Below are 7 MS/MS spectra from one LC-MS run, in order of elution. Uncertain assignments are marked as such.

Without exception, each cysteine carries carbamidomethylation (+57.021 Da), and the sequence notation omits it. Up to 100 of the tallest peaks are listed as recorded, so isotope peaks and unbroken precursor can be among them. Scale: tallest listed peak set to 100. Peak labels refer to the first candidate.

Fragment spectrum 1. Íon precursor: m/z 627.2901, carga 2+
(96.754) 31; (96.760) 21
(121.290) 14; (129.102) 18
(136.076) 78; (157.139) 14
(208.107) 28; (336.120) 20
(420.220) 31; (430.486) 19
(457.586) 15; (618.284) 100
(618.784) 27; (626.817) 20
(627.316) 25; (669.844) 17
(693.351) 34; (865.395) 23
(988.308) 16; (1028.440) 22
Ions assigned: 420.220 y4, 693.351 y7 +SSV, 865.395 y9 +GD, 208.107 b2-H2O, 618.284 precursor-H2O++, 336.120 internal YGD, 136.076 imm(Y), 618.784 precursor-H2O++ M+1
Candidate: QPYGDSSVASSR
Probability: 80%
Other candidates: something unlisted (20%)
Measured neutral mass: 1252.566 Da

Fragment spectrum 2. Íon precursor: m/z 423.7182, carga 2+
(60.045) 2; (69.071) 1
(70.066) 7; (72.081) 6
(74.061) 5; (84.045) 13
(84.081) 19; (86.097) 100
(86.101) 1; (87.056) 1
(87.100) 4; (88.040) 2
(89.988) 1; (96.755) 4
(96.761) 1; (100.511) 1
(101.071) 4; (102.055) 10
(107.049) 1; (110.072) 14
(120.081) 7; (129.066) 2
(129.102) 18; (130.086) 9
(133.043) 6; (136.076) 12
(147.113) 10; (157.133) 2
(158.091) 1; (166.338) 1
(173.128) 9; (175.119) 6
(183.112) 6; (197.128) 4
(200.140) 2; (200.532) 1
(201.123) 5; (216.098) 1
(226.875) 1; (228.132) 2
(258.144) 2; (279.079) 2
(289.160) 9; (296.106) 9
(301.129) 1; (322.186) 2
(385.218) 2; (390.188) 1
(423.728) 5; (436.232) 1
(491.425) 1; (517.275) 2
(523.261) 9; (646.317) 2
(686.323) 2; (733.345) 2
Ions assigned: 175.119 y1 +R, 289.160 y2 +N, 517.275 y4 +LD, 646.317 y5 +E, 733.345 y6 +S, 201.123 b2 +LS, 158.091 y1-NH3, 183.112 b2-H2O, 173.128 a2, 60.045 imm(S), 84.045 imm(E-H2O), 86.097 imm(L/I), 87.056 imm(N), 88.040 imm(D), 102.055 imm(E), 87.100 imm(L/I) M+1
Candidate: LSELDNR
Probability: 75%
Other candidates: something unlisted (25%)
Measured neutral mass: 845.422 Da

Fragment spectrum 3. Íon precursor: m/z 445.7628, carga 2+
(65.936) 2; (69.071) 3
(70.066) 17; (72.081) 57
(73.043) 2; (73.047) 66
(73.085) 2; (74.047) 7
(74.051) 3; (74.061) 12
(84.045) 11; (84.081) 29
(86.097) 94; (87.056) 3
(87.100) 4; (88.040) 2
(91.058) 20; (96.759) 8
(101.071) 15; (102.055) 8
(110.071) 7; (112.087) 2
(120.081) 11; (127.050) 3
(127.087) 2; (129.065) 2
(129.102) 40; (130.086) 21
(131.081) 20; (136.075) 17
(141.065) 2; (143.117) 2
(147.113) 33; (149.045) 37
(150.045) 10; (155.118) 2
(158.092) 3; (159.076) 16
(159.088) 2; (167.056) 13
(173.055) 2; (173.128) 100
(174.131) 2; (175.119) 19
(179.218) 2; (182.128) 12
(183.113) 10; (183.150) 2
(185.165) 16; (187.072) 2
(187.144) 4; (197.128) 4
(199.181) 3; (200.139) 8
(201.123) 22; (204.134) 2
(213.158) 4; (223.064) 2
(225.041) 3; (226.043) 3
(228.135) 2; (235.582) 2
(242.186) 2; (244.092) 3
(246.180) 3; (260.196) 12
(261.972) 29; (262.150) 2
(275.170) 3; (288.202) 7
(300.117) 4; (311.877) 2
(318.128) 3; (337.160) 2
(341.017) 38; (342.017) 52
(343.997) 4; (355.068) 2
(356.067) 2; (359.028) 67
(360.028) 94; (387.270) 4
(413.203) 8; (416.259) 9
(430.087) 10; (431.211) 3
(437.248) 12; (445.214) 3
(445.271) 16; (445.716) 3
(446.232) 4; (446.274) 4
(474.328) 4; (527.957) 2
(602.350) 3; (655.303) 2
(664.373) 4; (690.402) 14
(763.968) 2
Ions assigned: 147.113 y1 +K, 260.196 y2 +I, 474.328 y4 +TL, 690.402 y6 +SE, 201.123 b2 +TV, 129.102 y1-H2O, 130.086 y1-NH3, 242.186 y2-H2O, 183.113 b2-H2O, 74.061 a1, 173.128 a2, 437.248 precursor-NH3++, 300.117 internal SET-H2O, 318.128 internal SET, 431.211 internal SETL, 72.081 imm(V), 84.045 imm(E-H2O), 84.081 imm(K-NH3), 86.097 imm(L/I), 102.055 imm(E), 73.085 imm(V) M+1, 87.100 imm(L/I) M+1, 174.131 a2 M+1
Candidate: TVSETLIK
Probability: 50%
Other candidates: something unlisted (50%)
Measured neutral mass: 889.511 Da

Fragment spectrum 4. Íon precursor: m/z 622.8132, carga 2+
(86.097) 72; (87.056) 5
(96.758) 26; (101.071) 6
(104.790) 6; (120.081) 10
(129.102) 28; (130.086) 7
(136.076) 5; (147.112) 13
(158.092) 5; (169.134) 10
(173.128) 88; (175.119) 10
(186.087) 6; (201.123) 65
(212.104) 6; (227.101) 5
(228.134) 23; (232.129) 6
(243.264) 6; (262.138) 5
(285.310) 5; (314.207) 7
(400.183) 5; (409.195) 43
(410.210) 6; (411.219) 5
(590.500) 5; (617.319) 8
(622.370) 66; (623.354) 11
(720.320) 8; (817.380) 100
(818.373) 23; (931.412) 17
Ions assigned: none made
Candidate: unknown
Measured neutral mass: 1243.612 Da

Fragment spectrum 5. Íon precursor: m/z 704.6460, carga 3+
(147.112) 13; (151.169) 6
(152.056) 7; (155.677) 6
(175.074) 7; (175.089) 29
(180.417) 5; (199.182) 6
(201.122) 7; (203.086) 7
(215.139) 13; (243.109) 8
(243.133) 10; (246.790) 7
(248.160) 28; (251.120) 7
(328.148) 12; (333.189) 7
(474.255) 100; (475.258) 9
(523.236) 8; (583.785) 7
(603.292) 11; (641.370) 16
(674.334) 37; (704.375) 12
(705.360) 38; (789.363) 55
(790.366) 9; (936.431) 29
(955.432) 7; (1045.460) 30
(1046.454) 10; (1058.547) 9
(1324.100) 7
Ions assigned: none made
Candidate: no confident match
Measured neutral mass: 2110.916 Da

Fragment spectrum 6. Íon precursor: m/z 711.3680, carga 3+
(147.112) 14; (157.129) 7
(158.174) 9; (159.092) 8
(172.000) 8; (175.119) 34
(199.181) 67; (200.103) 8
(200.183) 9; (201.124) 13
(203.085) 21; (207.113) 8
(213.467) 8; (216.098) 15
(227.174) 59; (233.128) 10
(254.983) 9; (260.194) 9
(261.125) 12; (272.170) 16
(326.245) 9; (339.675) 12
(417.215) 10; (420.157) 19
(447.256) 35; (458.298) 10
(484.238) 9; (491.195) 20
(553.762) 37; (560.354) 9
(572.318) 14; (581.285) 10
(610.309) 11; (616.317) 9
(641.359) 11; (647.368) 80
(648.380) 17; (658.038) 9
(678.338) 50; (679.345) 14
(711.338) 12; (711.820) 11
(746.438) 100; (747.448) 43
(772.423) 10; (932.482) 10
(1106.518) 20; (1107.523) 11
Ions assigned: none made
Candidate: unassigned
Measured neutral mass: 2131.082 Da

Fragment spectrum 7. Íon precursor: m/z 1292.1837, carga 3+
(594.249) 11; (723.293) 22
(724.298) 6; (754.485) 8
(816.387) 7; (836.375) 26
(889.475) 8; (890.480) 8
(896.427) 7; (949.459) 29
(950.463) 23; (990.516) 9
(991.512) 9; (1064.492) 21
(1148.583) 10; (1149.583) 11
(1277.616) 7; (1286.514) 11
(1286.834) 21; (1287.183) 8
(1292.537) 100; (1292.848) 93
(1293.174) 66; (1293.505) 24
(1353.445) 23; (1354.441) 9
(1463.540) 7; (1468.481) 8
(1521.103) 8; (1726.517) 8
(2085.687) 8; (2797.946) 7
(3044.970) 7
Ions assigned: none made
Candidate: none found
Measured neutral mass: 3873.529 Da

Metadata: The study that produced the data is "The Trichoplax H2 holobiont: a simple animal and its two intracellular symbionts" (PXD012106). The sample is from Trichoplax sp. H2. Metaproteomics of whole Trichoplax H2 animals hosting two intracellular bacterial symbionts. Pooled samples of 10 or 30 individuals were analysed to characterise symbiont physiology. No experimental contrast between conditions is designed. Experimental condition: material: whole animals. Proteolysis: trypsin. Note that the data were acquired on Q Exactive with HCD fragmentation.